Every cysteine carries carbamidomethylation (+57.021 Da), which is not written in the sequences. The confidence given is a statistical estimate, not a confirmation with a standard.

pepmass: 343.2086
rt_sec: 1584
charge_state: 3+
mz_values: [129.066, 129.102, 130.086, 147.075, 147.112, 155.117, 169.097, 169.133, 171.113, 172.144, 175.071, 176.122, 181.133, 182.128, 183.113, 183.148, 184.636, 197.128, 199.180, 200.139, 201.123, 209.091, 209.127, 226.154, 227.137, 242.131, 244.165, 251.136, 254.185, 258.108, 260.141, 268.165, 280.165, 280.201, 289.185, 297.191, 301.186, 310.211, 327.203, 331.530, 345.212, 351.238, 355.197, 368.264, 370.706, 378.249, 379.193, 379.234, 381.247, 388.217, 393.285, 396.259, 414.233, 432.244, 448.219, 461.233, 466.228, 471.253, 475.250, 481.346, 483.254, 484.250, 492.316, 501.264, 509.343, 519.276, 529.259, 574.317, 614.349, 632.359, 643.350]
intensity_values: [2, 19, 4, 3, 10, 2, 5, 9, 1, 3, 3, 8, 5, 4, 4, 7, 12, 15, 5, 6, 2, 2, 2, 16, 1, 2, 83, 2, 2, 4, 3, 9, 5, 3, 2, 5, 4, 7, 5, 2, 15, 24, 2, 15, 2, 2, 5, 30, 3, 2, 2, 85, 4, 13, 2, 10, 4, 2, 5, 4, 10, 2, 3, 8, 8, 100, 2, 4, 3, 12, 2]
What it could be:
#1 KAPVISSTPK	0.99
Theoretical neutral mass: 1026.6073 Da
Precursor mass error: -3.3 ppm
Explained intensity: 78%
Backbone bonds with an ion: 8 of 9
Source protein: ATPase MORC2 (MORC2, Q9Y6X9)
Location: 643-652
Taxon: Homo sapiens
Precursor neutral mass: 1026.604 Da
Peak annotations:
| m/z | ion |
|---|---|
| 147.112 | y_1+ |
| 244.165 | y_2+ |
| 345.212 | y_3+ |
| 432.244 | y_4+ |
| 519.276 | y_5+ |
| 260.141 | y_5++ |
| 632.359 | y_6+ |
| 200.139 | b_2+ |
| 297.191 | b_3+ |
| 396.259 | b_4+ |
| 509.343 | b_5+ |
| 129.102 | y_1-H2O+ |
| 130.086 | y_1-NH3+ |
| 226.154 | y_2-H2O+ |
| 227.137 | y_2-NH3+ |
| 327.203 | y_3-H2O+ |
| 414.233 | y_4-H2O+ |
| 501.264 | y_5-H2O+ |
| 251.136 | y_5-H2O++ |
| 614.349 | y_6-H2O+ |
| 182.128 | b_2-H2O+ |
| 183.113 | b_2-NH3+ |
| 280.165 | b_3-NH3+ |
| 378.249 | b_4-H2O+ |
| 379.234 | b_4-NH3+ |
| 492.316 | b_5-NH3+ |
| 172.144 | a_2+ |
| 368.264 | a_4+ |
| 481.346 | a_5+ |
| 147.075 | internal SS-CO |
| 169.097 | internal AP |
| 169.133 | internal PV-CO |
| 175.071 | internal SS |
| 197.128 | internal PV |
| 201.123 | internal IS |
| 268.165 | internal APV |
| 310.211 | internal PVI |
| 381.247 | internal APVI |

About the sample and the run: Organism of origin: Homo sapiens. The protein sample was treated with trypsin for digestion. The technique used to fragment the peptides was HCD.